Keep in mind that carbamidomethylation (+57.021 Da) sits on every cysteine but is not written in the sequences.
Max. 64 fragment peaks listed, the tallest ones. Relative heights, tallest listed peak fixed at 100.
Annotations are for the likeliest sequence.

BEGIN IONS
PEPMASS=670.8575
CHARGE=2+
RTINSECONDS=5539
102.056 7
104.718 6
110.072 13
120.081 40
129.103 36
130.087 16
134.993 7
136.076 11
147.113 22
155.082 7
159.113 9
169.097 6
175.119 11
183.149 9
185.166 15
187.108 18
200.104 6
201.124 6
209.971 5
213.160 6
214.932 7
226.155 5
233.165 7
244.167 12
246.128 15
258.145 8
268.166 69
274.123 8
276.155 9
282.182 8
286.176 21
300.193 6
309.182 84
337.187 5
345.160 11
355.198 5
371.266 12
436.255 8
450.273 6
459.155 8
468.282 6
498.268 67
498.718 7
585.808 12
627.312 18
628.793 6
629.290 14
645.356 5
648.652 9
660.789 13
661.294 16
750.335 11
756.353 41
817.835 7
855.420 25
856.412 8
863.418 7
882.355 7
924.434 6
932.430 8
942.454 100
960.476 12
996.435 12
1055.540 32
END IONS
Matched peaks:
102.056  Imm-E
159.113  a2+
169.097  b2-H2O+
175.119  y1+
185.166  VI-CO internal
187.108  b2+
201.124  IS internal
213.160  VI internal
268.166  b3-H2O+
282.182  SVI-H2O internal
286.176  b3+
300.193  SVI internal
468.282  b5-H2O+
498.268  y4+
627.312  y5+
756.353  y6+
855.420  y7+
942.454  y8+
1055.540  y9+
First choice: VSVISVEEPPQ[Deamidated]R 0.95
Mods: deamidation on Q11
Cleavages seen: 8 of 11
Protein: Electron transfer flavoprotein subunit beta (Etfb, Q9DCW4)
Protein positions: 222-233
Measured neutral mass: 1339.700 Da

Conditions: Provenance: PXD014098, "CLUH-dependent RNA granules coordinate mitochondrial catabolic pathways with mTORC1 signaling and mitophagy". The sample originates from Mus musculus. Sample conditions: material: primary hepatocytes; genotype: liver-specific Cluh knockout. Proteins were proteolysed with trypsin. Instrument: Q Exactive, HCD.